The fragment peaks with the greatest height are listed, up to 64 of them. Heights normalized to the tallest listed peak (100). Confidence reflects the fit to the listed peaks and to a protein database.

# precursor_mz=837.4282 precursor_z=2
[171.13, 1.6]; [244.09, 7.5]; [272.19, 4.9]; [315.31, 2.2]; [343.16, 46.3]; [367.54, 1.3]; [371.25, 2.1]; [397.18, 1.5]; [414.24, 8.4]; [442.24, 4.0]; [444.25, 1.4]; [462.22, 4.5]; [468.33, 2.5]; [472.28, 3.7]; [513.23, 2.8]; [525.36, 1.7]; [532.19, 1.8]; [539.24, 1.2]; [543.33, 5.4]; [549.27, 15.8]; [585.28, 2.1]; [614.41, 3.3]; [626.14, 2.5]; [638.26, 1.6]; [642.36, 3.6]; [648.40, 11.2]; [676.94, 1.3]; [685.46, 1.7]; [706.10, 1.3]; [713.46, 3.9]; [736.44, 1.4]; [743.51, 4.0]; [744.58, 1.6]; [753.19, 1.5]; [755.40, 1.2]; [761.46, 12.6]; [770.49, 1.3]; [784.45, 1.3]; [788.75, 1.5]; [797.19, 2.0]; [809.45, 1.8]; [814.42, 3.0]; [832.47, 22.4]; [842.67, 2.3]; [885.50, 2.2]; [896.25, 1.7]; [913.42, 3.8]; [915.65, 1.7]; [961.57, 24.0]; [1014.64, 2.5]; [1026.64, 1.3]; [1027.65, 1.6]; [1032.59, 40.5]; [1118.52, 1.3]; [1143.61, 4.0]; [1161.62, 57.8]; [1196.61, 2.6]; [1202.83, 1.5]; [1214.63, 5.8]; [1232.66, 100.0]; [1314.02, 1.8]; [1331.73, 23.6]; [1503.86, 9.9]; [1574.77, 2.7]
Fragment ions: 462.22 [y3 +WTR], 549.27 [y4 +S], 648.40 [y5 +V], 761.46 [y6 +L], 832.47 [y7 +A], 961.57 [y8 +E], 1032.59 [y9 +A], 1161.62 [y10 +E], 1232.66 [y11 +A], 1331.73 [y12 +V], 1503.86 [y13 +D[Carbamidomethyl]], 1574.77 [y14 +A], 171.13 [b2 +VA], 343.16 [b3 +D[Carbamidomethyl]], 442.24 [b4 +V], 513.23 [b5 +A], 642.36 [b6 +E], 713.46 [b7 +A], 913.42 [b9 +EA], 472.28 [y8-H2O++], 1014.64 [y9-H2O], 1143.61 [y10-H2O], 1214.63 [y11-H2O], 315.31 [a3], 414.24 [a4], 614.41 [a6], 885.50 [a9]
Call: VAD[Carbamidomethyl]VAEAEALVSWTR
Estimated confidence: 0.90
Mods: carbamidomethylation on D3
Elemental formula: C73H116N20O25
Calculated monoisotopic mass: 1672.8420 Da
Share of listed intensity explained: 84%

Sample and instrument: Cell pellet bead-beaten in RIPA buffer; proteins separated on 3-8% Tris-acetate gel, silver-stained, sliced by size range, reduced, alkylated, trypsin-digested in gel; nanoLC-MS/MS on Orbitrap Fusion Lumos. Experimental condition: run type: fraction series; organism: Candidatus Nanohaloarchaeum antarcticus with Halorubrum lacusprofundi (enrichment co-culture); material: cells (whole cell protein extract); extract: SDS-PAGE gel slice, in-gel trypsin digest; fraction: gel slice below 52 kDa. Digestion enzyme: trypsin. Note that the instrument was Orbitrap Fusion Lumos. Fragment m/z values are accurate only to about 0.5.